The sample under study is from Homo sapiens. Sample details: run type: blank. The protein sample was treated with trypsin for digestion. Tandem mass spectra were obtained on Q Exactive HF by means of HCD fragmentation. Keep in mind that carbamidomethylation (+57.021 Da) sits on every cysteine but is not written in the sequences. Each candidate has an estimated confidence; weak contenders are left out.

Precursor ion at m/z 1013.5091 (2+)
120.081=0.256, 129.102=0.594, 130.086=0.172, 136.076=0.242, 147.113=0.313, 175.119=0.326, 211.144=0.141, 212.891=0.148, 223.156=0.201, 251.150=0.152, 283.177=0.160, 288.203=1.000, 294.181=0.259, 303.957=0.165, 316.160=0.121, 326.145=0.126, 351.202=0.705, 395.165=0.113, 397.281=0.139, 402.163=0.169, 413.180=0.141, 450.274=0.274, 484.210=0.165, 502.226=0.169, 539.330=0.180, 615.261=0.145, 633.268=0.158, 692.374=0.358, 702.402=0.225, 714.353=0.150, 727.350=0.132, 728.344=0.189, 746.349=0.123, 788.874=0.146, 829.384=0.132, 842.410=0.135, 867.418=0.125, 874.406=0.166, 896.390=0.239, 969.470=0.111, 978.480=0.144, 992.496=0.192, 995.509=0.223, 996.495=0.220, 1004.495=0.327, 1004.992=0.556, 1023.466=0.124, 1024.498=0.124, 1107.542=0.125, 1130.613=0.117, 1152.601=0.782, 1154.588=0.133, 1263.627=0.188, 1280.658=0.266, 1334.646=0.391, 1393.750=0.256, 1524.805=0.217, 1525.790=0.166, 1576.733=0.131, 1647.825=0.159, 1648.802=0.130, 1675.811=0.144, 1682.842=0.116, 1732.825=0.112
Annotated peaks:
| m/z | ion |
|---|---|
| 120.081 | Imm-F |
| 129.102 | y1-H2O |
| 130.086 | y1-NH3 |
| 147.113 | y1 |
| 211.144 | int(PL) |
| 294.181 | y2 |
| 326.145 | b5-H2O |
| 351.202 | y3 |
| 413.180 | b6-H2O |
| 450.274 | y4 |
| 484.210 | b7-H2O |
| 502.226 | b7 |
| 615.261 | b8-H2O |
| 633.268 | b8 |
| 692.374 | y6 |
| 728.344 | b9-H2O |
| 746.349 | b9 |
| 829.384 | y7 |
| 874.406 | b10 |
| 969.470 | y19-NH3++ |
| 1004.495 | parent-H2O++ |
| 1004.992 | parent-NH3++ |
| 1152.601 | y10 |
| 1263.627 | y11-NH3 |
| 1280.658 | y11 |
| 1334.646 | b14 |
| 1393.750 | y12 |
| 1524.805 | y13 |
| 1576.733 | b16 |
| 1675.811 | b17 |
| 1682.842 | y15 |
| 1732.825 | b18 |
Match: AGGSASAMLQPLLDNQVGFK + a sodium ion in place of a proton (+21.982 Da) (site open) (90%)
Organism: Homo sapiens
Observed mass: 2025.004 Da